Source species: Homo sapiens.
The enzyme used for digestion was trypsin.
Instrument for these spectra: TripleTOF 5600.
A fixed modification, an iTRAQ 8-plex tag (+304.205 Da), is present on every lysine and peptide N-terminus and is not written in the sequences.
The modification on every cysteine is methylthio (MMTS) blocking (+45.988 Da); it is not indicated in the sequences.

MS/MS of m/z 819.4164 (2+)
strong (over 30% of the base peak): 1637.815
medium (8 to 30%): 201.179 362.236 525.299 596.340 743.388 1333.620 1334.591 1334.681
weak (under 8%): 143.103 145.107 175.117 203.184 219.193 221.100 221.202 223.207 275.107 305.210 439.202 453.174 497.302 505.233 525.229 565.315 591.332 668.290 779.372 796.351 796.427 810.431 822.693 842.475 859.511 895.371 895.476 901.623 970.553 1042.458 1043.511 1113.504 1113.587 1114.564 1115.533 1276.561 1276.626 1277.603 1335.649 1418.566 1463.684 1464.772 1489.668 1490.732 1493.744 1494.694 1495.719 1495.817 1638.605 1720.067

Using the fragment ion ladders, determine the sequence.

For the precursor at m/z 819.4164 in charge state 2+, the neutral mass is 1636.818 Da.

y series, C-terminal end first, starting from the mass of water plus a proton (19.018):
y1 175.117: +156.099 = R
y ion 505.233: +330.116 = a gap of unknown composition
y ion 668.290: +163.057 = Y
y ion 796.351: +128.061 = Q
Last y -> MH+ (whole peptide): 841.47 = a gap of unknown composition

Start at 1.007 (a proton) and follow the b series from the N-terminus:
b1 362.236: +361.229 = G with the terminal +304.21
b2 525.299: +163.063 = Y
b3 596.340: +71.041 = A
b5 842.475: +246.135 = a mass that would fit F + V
b ion 1334.681: +492.206 = a gap of unknown composition
Beyond the last b ion, up to the whole peptide (MH+, less water): 285.13 = a mass that would fit E + R, or V + W

Joining the ladders at b 1334.681 and y 505.233: 201.08 = a mass that would fit N + S
Joining the ladders at b 1334.681 and y 175.117: 129.03 = E

Result: GYA<gap 246.135>QY<gap 201.08>ER, incomplete where a mass is shown.

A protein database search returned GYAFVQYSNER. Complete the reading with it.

246.135 = FV (calculated 246.137)
201.08 = SN (calculated 201.075)
The peptide's calculated mass is 1636.815 Da.

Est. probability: 99%
Interpreted peaks:
- 1637.815: p
- 362.236: b1
- 1334.681: b9
- 596.340: b3
- 743.388: b4
- 525.299: b2
- 1113.504: y9
- 497.302: a2
- 175.117: y1
- 668.290: y5
- 842.475: b5
- 796.351: y6
- 305.210: whole tag
- 439.202: y7-18^2
- 505.233: y4
- 1463.684: b10